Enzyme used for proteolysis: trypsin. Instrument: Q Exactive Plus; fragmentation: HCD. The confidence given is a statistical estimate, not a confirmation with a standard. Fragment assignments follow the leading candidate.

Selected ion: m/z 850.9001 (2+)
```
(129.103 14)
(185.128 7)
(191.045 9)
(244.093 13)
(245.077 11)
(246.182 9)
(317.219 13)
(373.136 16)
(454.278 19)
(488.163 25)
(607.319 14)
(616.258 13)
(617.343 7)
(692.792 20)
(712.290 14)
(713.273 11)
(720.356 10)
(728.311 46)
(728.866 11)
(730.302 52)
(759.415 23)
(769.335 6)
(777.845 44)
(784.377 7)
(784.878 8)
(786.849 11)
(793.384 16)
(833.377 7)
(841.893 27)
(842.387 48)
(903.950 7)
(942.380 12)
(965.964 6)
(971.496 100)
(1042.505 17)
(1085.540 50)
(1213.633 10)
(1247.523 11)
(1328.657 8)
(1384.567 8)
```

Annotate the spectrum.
[(246.182, "y2 +VK"), (317.219, "y3 +A"), (454.278, "y4 +H"), (617.343, "y5 +Y"), (759.415, "y7 +AA"), (971.496, "y9 +PD"), (1085.540, "y10 +N"), (1213.633, "y11 +K"), (607.319, "y11^2"), (1328.657, "y12 +D"), (728.866, "y13^2 +Q"), (793.384, "y14^2 +E"), (245.077, "b2 +DE"), (373.136, "b3 +Q"), (488.163, "b4 +D"), (616.258, "b5 +K"), (730.302, "b6 +N"), (942.380, "b8 +PD"), (1247.523, "b11 +AAY"), (1384.567, "b12 +H"), (692.792, "b12^2"), (728.311, "b13^2 +A"), (777.845, "b14^2 +V"), (129.103, "y1-18"), (720.356, "y13-17^2"), (784.377, "y14-18^2"), (784.878, "y14-17^2"), (712.290, "b6-18"), (713.273, "b6-17"), (769.335, "b14-17^2"), (841.893, "precursor-18^2"), (842.387, "precursor-17^2"), (244.093, "int QD")]

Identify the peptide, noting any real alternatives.
DEQDKNPDAAYHAVK
How sure: high

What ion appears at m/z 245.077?
The ion observed at m/z 245.077 is b2. It represents the first 2 residues (DE), charge 1+.